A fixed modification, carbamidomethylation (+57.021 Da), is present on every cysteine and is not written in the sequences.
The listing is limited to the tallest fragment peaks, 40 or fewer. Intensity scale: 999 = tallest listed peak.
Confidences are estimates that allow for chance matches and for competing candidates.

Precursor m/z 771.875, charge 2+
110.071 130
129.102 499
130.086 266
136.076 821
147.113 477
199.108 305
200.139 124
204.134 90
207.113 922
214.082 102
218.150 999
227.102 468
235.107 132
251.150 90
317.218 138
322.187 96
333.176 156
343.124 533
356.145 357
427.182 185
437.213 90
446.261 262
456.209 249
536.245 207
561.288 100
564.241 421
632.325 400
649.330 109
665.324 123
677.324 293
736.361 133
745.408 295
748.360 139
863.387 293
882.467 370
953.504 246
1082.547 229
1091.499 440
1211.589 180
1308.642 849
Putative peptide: AYPEEAHIADLDAK (confident, 99%)
Share of listed intensity explained: 80% | Cleavages seen: 13 of 13 | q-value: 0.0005 | Precursor neutral mass: 1541.735 Da | Specificity: one end was not made by the enzyme | Stretches of unproven order: none
Peak labels: y1 at 147.113 | y2 at 218.150 | y3 at 333.176 | y4 at 446.261 | y5 at 561.288 | y6 at 632.325 | y7 at 745.408 | y8 at 882.467 | y9 at 953.504 | y10 at 1082.547 | y11 at 1211.589 | y12 at 1308.642 | y13^2 at 736.361 | b2 at 235.107 | y1-18 at 129.102 | y1-17 at 130.086 | y2-18 at 200.139 | a2 at 207.113 | internal PE-28 at 199.108 | internal PE at 227.102 | internal HI at 251.150 | internal AHI at 322.187 | internal PEE at 356.145 | internal PEEA at 427.182 | internal HIAD at 437.213 | internal PEEAH at 564.241 | internal PEEAHI at 677.324 | immonium H at 110.071 | immonium Y at 136.076

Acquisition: The study covers Spodoptera frugiperda and Trichoplusia ni. Experimental condition: strain: Sf21; material: cells; extract: tryptic peptides, high pH reversed-phase prefractionated; method: MaxQuant Andromeda peak list, HCD FTMS. Digestion enzyme: trypsin. Multiply charged fragments may be listed at their singly charged m/z, since the data were charge-deconvoluted.